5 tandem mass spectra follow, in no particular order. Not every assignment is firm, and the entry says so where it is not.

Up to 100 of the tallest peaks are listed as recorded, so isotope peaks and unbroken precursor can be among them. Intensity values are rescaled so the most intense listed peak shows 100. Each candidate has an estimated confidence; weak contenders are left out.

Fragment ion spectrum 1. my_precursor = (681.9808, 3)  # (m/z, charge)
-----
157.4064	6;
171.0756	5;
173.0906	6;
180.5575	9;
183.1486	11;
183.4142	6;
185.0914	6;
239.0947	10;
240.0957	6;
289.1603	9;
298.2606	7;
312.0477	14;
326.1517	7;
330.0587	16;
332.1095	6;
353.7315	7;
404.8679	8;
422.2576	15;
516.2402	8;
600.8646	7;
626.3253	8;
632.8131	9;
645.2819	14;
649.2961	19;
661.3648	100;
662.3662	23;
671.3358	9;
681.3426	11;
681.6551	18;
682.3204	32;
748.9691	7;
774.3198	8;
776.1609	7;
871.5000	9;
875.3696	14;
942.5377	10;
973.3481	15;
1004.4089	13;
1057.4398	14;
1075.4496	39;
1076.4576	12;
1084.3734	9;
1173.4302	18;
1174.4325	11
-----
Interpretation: no reliable match

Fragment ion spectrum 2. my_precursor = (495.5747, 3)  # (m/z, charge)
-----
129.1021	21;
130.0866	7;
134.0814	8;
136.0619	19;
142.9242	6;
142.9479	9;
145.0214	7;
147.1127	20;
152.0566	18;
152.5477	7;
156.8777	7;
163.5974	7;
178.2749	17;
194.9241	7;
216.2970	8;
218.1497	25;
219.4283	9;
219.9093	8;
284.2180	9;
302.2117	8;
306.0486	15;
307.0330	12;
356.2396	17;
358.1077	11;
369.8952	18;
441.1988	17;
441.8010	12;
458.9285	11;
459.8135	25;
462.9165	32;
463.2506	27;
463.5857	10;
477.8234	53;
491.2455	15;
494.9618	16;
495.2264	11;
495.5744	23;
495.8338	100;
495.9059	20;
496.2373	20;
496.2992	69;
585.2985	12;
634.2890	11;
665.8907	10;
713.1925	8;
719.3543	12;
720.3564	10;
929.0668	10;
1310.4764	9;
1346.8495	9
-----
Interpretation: RAKT[+79.9663]TQDIASDAK (leaning); alternatively RAKTT[+79.9663]QDIASDAK (doubtful)
Positional isomers that this scan does not fully resolve.
Ions assigned for the leading candidate: 147.1127 [y1], 218.1497 [y2], 491.2455 [y5], 719.3543 [y7], 356.2396 [b3], 441.1988 [b7++], 634.2890 [b11++], 129.1021 [y1-H2O], 130.0866 [y1-NH3], 585.2985 [b11-H3PO4++], 462.9165 [parent-H3PO4+++], 495.5744 [parent+++], 463.2506 [parent-H3PO4+++ M+1], 463.5857 [parent-H3PO4+++ M+2], 495.9059 [parent+++ M+1], 496.2373 [parent+++ M+2], 720.3564 [y7 M+1]

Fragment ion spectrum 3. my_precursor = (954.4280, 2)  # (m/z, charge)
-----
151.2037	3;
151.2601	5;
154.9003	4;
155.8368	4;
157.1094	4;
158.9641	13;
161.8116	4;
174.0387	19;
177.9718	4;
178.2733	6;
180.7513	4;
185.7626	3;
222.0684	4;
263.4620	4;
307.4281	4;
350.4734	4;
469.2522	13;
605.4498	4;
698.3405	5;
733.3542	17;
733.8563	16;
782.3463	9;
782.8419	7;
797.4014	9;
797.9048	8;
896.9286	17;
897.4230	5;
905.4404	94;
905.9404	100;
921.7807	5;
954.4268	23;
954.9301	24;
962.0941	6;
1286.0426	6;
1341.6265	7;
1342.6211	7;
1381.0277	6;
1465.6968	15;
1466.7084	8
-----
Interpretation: unassigned

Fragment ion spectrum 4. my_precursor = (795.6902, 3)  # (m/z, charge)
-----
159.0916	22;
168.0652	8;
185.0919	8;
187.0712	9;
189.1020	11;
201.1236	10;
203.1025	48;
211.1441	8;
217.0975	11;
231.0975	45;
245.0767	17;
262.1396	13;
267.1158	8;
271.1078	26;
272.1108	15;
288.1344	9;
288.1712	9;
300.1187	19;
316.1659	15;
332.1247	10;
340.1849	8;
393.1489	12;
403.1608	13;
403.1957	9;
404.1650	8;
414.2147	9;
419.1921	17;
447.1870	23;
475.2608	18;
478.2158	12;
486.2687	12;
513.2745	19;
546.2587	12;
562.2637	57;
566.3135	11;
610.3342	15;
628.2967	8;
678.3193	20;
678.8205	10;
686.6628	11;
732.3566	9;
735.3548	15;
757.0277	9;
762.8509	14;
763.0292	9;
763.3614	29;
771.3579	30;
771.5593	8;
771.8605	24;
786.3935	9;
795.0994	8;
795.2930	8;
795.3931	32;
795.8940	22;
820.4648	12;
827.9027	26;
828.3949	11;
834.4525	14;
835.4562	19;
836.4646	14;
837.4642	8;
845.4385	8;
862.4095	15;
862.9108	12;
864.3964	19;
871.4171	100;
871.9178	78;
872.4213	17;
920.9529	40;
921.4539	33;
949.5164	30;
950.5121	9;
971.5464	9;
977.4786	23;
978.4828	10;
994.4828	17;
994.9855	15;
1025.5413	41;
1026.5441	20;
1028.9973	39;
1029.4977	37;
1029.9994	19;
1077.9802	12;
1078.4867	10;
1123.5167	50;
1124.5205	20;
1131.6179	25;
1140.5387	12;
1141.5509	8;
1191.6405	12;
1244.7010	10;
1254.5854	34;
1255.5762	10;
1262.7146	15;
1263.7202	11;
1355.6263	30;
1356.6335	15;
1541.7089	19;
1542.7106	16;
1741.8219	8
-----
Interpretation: TES[+79.9663]FVSLWTNYLEKESEKD (confident)
Ions assigned: 262.1396 [y2], 478.2158 [y4], 735.3548 [y6], 864.3964 [y7], 977.4786 [y8], 1140.5387 [y9], 1254.5854 [y10], 1355.6263 [y11], 678.3193 [y11++], 1541.7089 [y12], 771.3579 [y12++], 827.9027 [y13++], 1741.8219 [y14], 871.4171 [y14++], 920.9529 [y15++], 994.4828 [y16++], 1077.9802 [y17++], 231.0975 [b2], 1123.5167 [y9-NH3], 562.2637 [y9-NH3++], 762.8509 [y12-NH3++], 862.4095 [y14-H2O++], 1028.9973 [y17-H3PO4++], 300.1187 [b3-H3PO4], 447.1870 [b4-H3PO4], 546.2587 [b5-H3PO4], 203.1025 [a2], 763.0292 [parent-H3PO4+++], 201.1236 [int. SL], 288.1344 [int. WT], 486.2687 [int. VSLW], 159.0916 [Imm-W], 678.8205 [y11++ M+1], 771.8605 [y12++ M+1], 828.3949 [y13++ M+1], 862.9108 [y14-H2O++ M+1], 871.9178 [y14++ M+1], 872.4213 [y14++ M+2], 921.4539 [y15++ M+1], 978.4828 [y8 M+1], 994.9855 [y16++ M+1], 1029.4977 [y17-H3PO4++ M+1], 1029.9994 [y17-H3PO4++ M+2], 1078.4867 [y17++ M+1], 1124.5205 [y9-NH3 M+1], 1141.5509 [y9 M+1], 1255.5762 [y10 M+1], 1356.6335 [y11 M+1], 1542.7106 [y12 M+1]

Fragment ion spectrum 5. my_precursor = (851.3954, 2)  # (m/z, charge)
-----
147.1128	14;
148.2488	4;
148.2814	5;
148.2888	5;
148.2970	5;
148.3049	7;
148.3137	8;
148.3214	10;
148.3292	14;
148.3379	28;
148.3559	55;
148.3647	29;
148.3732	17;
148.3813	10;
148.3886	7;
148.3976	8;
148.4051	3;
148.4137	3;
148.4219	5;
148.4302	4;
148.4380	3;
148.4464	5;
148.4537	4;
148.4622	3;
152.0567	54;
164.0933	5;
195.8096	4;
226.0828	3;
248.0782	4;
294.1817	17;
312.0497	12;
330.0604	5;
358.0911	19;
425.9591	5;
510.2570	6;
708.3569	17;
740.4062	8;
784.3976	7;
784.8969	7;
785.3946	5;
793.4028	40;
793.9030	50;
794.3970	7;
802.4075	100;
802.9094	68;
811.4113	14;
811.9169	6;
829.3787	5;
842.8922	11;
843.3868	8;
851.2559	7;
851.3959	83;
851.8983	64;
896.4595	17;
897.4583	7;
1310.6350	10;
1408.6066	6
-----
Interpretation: unassigned

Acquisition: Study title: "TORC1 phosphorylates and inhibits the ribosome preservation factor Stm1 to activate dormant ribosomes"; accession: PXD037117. Species listed for the study: Saccharomyces cerevisiae and Homo sapiens. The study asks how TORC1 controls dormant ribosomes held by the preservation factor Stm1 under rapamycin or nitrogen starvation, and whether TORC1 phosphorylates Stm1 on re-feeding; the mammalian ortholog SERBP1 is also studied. Data acquired on Orbitrap Fusion Lumos.